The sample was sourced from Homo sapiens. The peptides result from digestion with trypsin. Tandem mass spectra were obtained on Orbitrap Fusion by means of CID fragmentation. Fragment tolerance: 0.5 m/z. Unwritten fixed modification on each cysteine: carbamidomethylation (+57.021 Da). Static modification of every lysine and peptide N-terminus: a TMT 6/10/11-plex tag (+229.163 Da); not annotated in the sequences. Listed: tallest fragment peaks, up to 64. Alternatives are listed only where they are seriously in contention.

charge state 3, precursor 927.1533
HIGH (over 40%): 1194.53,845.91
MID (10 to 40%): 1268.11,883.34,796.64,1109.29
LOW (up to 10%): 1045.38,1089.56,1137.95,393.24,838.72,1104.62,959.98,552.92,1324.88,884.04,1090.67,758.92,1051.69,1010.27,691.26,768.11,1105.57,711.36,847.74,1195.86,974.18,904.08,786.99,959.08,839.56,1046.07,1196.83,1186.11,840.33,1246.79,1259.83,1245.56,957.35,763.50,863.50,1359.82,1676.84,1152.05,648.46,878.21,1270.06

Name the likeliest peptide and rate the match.
  TFIGPGGNMPGYLRPETAQGIFLN [0.99]

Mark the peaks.
393.24 y3 | 552.92 b9++ | 691.26 y6 | 711.36 b12++ | 758.92 b13-H2O++ | 768.11 b13++ | 796.64 b21+++ | 838.72 y15++ | 845.91 b14++ | 1045.38 b18++ | 1089.56 y10 | 1090.67 y10 iso1 | 1104.62 b9 | 1105.57 b9 iso1 | 1109.29 b19++ | 1137.95 b20++ | 1194.53 b21++ | 1268.11 b22++

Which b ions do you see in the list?
b9, b12, b13, b14, b18, b19, b20, b21 and b22.

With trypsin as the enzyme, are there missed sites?
Count: 0.